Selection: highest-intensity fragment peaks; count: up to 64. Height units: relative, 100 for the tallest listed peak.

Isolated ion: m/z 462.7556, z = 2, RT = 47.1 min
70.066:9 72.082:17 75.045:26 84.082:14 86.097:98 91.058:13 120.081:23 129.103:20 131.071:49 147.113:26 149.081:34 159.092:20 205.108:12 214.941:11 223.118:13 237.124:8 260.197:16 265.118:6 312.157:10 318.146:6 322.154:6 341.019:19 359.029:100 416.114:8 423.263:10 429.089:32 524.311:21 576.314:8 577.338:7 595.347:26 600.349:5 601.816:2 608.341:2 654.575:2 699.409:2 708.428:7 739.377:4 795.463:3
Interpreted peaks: 86.097 (Imm-L/I), 147.113 (y1), 595.347 (y5), 524.311 (y4), 129.103 (y1-H2O), 260.197 (y2), 84.082 (Imm-K-NH3), 312.157 (b3-H2O), 423.263 (y3), 708.428 (y6), 577.338 (y5-H2O), 795.463 (y7)
Proposed peptide: ESLATYLK
Estimated confidence: almost certain, 99%
Also possible: none
PTMs: none | Molecular formula: C42H69N9O14 | Matched intensity: 37% | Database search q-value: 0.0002 | Species: Plasmodium falciparum | Residues the ladder does not order: none

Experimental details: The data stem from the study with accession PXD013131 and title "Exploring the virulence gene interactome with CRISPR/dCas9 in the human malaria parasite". In terms of species, the sample is from Plasmodium falciparum 3D7. Sample details: strain: 3D7. Digestion was done with trypsin. Setup: Q Exactive HF-X, HCD.